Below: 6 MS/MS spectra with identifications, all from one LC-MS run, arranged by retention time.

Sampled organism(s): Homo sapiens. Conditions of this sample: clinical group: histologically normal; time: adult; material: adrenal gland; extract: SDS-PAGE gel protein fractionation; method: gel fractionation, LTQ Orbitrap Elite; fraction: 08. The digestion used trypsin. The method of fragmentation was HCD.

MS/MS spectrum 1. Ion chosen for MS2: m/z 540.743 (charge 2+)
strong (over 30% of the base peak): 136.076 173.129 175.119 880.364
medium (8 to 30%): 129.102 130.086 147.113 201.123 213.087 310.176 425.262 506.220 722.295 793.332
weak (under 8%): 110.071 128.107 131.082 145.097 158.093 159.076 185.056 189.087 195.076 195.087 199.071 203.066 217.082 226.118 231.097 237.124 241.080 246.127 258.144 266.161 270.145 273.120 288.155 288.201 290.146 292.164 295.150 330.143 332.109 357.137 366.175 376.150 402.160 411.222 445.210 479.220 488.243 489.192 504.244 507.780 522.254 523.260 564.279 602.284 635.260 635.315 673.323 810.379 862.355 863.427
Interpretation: TVSASESEDR 99%
Modifications: none; Chemical formula: C41H69N13O21; Intensity explained: 60%
Assigned peaks:
131.082,int SA-CO
158.093,y1-NH3
159.076,int SA
173.129,a2
175.119,y1
189.087,int SE-CO
199.071,int SE-H2O
201.123,b2
217.082,int SE
258.144,int VSA
270.145,b3-H2O
273.120,y2-NH3
288.155,b3
290.146,y2
332.109,int SED
402.160,y3-NH3
489.192,y4-NH3
506.220,y4
635.260,y5
722.295,y6
793.332,y7
862.355,y8-H2O
880.364,y8

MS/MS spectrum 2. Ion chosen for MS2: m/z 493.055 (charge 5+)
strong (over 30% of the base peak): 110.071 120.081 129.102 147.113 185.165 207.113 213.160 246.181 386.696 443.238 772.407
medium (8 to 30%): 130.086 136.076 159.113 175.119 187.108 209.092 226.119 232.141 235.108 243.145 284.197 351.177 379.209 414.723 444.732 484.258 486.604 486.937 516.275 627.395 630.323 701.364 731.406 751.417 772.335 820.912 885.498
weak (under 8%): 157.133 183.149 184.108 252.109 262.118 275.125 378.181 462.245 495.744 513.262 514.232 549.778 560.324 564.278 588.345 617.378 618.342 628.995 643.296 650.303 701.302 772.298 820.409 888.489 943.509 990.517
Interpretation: VSFNKPDSHGGVPIHHYQVDVK via the M+1 peak 90%
Modifications: none; Chemical formula: C111H166N32O32; Intensity explained: 28%
Assigned peaks:
110.071,Imm-H
120.081,Imm-F
129.102,y1-H2O
130.086,y1-NH3
136.076,Imm-Y
147.113,y1
159.113,a2
187.108,b2
246.181,y2
252.109,int HGG
351.177,int HGGV
444.732,y7++
513.262,y8++

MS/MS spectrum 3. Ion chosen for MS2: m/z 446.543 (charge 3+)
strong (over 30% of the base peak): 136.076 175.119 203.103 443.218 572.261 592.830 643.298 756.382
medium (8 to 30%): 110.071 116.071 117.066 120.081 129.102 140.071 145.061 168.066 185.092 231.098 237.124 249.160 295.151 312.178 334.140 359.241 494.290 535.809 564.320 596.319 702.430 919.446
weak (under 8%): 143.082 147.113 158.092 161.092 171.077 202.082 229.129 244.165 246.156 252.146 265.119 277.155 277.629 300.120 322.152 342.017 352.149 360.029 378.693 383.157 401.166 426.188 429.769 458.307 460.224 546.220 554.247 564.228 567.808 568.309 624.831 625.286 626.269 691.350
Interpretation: TESTYLAEMHR 99%
Modifications: none; Chemical formula: C56H88N16O20S; Intensity explained: 64%
Assigned peaks:
110.071,Imm-H
136.076,Imm-Y
158.092,y1-NH3
175.119,y1
203.103,a2
231.098,b2
237.124,int TY-CO
249.160,int YL-CO
265.119,int TY
277.155,int YL
277.629,y4-H2O++
295.151,y2-NH3
300.120,b3-H2O
312.178,y2
322.152,y5++
334.140,int STY-H2O
352.149,int STY
378.693,y6++
401.166,b4-H2O
426.188,y3-NH3
443.218,y3
460.224,y7++
554.247,y4-H2O
564.228,b5-H2O
572.261,y4
625.286,y5-H2O
626.269,y5-NH3
643.298,y5
756.382,y6
919.446,y7

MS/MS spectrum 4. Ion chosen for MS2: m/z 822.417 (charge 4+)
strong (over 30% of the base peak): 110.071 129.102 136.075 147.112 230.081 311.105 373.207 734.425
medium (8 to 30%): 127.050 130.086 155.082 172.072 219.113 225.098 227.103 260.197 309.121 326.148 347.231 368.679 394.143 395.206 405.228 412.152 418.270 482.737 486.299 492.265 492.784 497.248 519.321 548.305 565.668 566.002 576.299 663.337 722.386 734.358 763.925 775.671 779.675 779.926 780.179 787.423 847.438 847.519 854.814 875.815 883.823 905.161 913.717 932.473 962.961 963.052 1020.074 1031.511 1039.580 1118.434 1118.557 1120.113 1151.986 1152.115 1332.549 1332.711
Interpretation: GNPGLHSPM[Oxidation]LDLDNDTRPSVLGHLSQTASLK 90%
Modifications: oxidation on M9; Chemical formula: C139H228N42O48S; Intensity explained: 28%
Assigned peaks:
110.071,Imm-H
129.102,y1-H2O
130.086,y1-NH3
147.112,y1
172.072,b2
260.197,y2
309.121,b4-NH3
326.148,b4
347.231,y3
395.206,int GLHS
405.228,int PGLH
418.270,y4
492.784,y9++
519.321,y5
565.668,y16+++
566.002,y16+++ 13C
576.299,b6
663.337,b7

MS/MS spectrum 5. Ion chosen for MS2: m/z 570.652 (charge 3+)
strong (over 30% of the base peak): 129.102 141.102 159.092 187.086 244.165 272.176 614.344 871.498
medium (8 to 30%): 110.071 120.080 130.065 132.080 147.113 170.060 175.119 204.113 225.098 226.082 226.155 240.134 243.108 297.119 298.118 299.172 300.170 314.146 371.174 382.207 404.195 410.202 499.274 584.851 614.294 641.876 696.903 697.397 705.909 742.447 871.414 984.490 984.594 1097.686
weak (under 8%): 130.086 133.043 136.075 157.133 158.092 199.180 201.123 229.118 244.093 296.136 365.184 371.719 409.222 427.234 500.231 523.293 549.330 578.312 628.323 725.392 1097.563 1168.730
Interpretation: LWQNALLEKPLC[Carbamidomethyl]PK 99%
Modifications: carbamidomethylation on C12; Chemical formula: C79H128N20O20S; Intensity explained: 45%
Assigned peaks:
129.102,y1-H2O
130.086,y1-NH3
133.043,Imm-C(cam)
147.113,y1
159.092,Imm-W
226.155,y2-H2O
244.165,y2
272.176,a2
299.172,int NAL
300.170,b2
314.146,int QNA
371.174,int PLC[Carbamidomethyl]
371.719,y6++
404.195,y3
427.234,y7-H2O++
499.274,y4-H2O
500.231,int WQNA
549.330,y9++
584.851,y10++
614.344,y5
641.876,y11++
725.392,y6-NH3

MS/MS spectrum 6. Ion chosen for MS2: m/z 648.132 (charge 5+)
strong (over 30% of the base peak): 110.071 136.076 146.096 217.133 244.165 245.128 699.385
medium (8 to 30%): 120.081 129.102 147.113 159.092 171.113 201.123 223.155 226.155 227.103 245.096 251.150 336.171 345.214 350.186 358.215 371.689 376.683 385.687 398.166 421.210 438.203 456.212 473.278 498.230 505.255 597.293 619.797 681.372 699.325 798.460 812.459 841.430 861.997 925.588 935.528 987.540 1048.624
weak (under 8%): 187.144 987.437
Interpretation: [Acetyl]-AFLMQHAPANDYLVTSHIHLHVPEGATPK 90%
Modifications: acetylation on the N-terminus; Chemical formula: C147H222N40O41S; Intensity explained: 43%
Assigned peaks:
110.071,Imm-H
120.081,Imm-F
129.102,y1-H2O
136.076,Imm-Y
147.113,y1
226.155,y2-H2O
244.165,y2
345.214,y3
350.186,y7++
376.683,b6-H2O++
385.687,b6++
398.166,int PAND
421.210,b7++
456.212,int PEGAT
473.278,y5
505.255,b4
619.797,b11++